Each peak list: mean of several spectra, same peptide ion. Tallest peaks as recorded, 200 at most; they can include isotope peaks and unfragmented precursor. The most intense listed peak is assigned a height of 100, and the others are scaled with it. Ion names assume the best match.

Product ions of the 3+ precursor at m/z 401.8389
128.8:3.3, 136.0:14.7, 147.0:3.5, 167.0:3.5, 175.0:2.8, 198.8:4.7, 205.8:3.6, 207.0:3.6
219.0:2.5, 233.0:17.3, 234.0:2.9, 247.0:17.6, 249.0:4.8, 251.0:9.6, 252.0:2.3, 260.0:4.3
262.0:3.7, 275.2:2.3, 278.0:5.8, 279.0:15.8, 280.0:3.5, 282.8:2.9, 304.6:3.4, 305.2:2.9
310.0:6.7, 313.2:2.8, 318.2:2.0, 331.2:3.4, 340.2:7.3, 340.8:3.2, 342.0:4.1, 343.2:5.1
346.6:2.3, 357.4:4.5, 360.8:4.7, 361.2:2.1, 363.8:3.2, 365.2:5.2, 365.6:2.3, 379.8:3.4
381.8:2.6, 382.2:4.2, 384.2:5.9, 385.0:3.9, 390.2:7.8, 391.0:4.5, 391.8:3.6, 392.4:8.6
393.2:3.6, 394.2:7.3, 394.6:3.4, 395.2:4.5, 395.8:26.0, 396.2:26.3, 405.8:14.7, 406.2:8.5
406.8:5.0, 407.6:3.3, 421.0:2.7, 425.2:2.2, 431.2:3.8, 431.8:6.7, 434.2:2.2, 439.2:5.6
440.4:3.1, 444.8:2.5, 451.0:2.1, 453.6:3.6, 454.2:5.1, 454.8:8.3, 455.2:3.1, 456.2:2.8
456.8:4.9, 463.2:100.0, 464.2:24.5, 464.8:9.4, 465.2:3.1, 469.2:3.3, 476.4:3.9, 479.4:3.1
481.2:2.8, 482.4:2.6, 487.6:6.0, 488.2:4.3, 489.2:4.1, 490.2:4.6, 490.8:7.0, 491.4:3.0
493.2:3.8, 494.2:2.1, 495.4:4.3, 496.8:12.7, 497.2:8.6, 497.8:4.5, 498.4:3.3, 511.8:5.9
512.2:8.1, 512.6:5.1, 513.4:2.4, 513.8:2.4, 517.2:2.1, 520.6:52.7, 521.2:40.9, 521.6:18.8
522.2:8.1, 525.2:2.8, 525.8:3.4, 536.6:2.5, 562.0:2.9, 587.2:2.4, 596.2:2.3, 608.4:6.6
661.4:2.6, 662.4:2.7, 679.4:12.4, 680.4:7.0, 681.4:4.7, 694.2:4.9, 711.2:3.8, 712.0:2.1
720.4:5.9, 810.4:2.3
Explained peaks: Imm-Y 136.0, a2 251.0, y2 275.2, b2 279.0, precursor-H2O+++ 395.8, y7++ 405.8, y3 406.2, y8++ 463.2, y4 493.2, a4 497.2, y9++ 520.6, b4 525.2, b5 596.2, y6 679.4, y6 isotope 680.4, b6 711.2, y7 810.4
Call: YDDMADSMKK (99%)
Matched intensity: 34%; Bond coverage: 8 of 9; Order not shown by the fragments: none

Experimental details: Material from Danio rerio was analysed. Frag. method: CID. Fragments were measured at unit resolution, so match them within 0.5 m/z.